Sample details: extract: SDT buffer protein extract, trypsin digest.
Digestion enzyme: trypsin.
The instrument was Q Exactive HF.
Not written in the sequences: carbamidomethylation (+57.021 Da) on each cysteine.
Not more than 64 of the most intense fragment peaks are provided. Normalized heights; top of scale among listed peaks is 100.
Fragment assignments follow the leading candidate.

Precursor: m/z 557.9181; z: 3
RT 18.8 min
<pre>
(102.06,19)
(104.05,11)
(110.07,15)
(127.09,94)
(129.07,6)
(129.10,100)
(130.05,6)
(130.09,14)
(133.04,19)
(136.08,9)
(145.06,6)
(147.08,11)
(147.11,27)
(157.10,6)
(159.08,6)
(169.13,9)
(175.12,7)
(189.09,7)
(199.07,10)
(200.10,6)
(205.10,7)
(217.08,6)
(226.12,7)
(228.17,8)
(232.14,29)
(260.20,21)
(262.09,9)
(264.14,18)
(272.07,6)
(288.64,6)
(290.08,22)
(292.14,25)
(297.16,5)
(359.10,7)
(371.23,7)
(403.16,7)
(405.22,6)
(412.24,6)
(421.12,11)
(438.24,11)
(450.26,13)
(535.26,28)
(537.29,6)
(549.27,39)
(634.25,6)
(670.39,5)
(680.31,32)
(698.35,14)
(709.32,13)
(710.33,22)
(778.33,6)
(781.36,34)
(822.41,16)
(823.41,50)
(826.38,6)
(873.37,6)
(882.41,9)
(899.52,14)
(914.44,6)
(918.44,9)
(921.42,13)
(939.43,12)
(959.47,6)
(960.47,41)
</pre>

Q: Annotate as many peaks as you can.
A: 129.10 is y_1-18 | 549.27 is y_4 | 781.36 is y_6 | 680.31 is y_5 | 147.11 is y_1 | 260.20 is y_2 | 102.06 is imm E | 133.04 is imm C(cam) | 130.09 is y_1-17 | 921.42 is y_8-18 | 939.43 is y_8 | 104.05 is imm M | 421.12 is internal MCE | 882.41 is y_7 | 228.17 is b_2 | 403.16 is internal CEI | 371.23 is y_3-18 | 873.37 is b_8-18 | 778.33 is y_13-17^2

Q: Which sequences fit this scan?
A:
1. VKDTCEGTTMCEIK - confident, 99%

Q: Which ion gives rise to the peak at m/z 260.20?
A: m/z: 260.20 | Ion: y_2 | Description: the last 2 residues (IK), charge 1+

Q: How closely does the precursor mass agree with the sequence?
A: theoretical_mz=557.9177; error=+0.7 ppm.